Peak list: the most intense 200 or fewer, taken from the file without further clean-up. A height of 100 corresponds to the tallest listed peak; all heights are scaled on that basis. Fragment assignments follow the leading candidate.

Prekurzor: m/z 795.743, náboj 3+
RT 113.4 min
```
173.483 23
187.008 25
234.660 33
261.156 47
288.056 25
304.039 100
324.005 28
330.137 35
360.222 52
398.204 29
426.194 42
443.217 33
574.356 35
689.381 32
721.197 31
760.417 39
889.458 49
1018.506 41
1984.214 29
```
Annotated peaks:
261.156: y(2)+
360.222: y(3)+
574.356: y(5)+
689.381: y(6)+
760.417: y(7)+
889.458: y(8)+
1018.506: y(9)+
330.137: b(4)+
443.217: b(5)+
426.194: b(5)-NH3+
Proposed sequence: GSNALIQQLLEAEEEADTIVNK (highly likely, 90%)
Modified residues: none
Chemical formula: C101H169N27O39
Theoretical neutral mass: 2384.2071 Da
Share of listed intensity explained: 56%
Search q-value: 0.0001
Species: Toxoplasma gondii
Order not shown by the fragments: G1-A4, I6-E13, T18-I19, N21-K22

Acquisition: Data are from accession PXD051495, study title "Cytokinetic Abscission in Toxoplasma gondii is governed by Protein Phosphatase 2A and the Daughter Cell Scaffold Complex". Source organism: Toxoplasma gondii. Peptides were produced with trypsin as the protease. Data acquired on Q Exactive HF.